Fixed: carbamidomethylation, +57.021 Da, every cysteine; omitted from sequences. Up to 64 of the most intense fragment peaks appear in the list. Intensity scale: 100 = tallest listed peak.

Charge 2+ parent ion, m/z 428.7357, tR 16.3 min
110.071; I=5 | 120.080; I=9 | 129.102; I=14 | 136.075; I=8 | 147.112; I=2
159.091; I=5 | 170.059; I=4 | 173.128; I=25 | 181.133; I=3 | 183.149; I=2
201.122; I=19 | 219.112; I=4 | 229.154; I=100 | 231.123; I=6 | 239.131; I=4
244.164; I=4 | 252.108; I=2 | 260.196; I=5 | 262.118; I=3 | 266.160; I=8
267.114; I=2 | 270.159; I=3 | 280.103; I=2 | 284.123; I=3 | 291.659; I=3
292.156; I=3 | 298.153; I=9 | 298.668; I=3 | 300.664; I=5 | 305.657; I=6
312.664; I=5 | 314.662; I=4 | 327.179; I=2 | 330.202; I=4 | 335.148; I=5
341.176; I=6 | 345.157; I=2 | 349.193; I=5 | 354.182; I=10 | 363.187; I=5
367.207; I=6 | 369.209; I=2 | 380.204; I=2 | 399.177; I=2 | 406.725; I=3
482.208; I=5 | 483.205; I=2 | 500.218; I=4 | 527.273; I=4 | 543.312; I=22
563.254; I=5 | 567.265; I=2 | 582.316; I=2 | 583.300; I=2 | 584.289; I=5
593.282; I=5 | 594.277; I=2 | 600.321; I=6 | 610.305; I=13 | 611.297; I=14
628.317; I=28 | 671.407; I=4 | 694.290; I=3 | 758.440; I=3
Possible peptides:
- KHNFTPL: fairly confident, 90%
Explained intensity: 48%; Cleavages seen: 5 of 6; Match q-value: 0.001; Source protein: 3-ketoacyl-CoA thiolase, mitochondrial (ACAA2, P42765); Protein positions: 270-276; Organism: Homo sapiens; Order not fixed by the main ion series: K1-H2
Peak identities:
mz,ion
229.154,y2
628.317,b5
611.297,b5-NH3
610.305,b5-H2O
354.182,b6-H2O 2+
120.080,Imm-F
266.160,b2
305.657,b5-H2O 2+
600.321,a5
363.187,b6 2+
110.071,Imm-H
527.273,b4
314.662,b5 2+
330.202,y3
262.118,internal NF
252.108,internal HN
399.177,internal HNF
380.204,b3

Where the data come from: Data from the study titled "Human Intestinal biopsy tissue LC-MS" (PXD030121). Biological source: Homo sapiens. Recorded for this sample: material: colon biopsy tissue; clinical group: severe ulcerative colitis; treatment: none (no infliximab history). For digestion, trypsin was used. Which instrument and fragmentation? Orbitrap Exploris 480 and HCD.